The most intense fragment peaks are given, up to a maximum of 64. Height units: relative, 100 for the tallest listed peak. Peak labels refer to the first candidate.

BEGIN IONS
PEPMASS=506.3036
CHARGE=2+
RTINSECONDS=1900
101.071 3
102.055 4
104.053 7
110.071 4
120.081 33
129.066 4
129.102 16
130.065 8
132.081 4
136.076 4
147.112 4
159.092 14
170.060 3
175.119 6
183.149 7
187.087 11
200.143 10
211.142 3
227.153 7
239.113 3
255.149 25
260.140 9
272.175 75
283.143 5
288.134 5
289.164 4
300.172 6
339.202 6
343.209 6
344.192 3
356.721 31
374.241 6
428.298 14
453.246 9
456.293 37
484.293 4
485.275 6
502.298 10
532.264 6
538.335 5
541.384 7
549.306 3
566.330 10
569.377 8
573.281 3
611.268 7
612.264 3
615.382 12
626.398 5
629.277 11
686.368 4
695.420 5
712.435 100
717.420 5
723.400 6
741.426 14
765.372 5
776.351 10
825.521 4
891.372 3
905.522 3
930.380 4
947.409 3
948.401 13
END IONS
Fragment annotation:
- y1 +K, 147.112
- y3 +NL, 374.241
- y4 +Q, 502.298
- y5 +L, 615.382
- y6 +P, 712.435
- y6++, 356.721
- y7 +I, 825.521
- b2 +WI, 300.172
- y1-H2O, 129.102
- y4-NH3, 485.275
- a2, 272.175
- IP-CO internal, 183.149
- IP internal, 211.142
- PLQ internal, 339.202
- PLQN internal, 453.246
- PLQNL internal, 566.330
- Q immonium, 101.071
- W immonium, 159.092
Putative peptide: WIPLQNLK (75%); or WIPLQNIK (20%)
Mass alone cannot separate the I and L versions.
Neutral mass: 1010.593 Da

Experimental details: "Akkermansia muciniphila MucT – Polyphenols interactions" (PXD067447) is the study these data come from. The sample under study is from Akkermansia muciniphila ATCC BAA-835. The sample: strain: MucT (ATCC BAA-835); material: cells; medium: basal medium; treatment: vehicle control; time: 21 h. Enzyme: trypsin. The mass spectrometer used was Orbitrap Exploris 480, with HCD as the fragmentation method.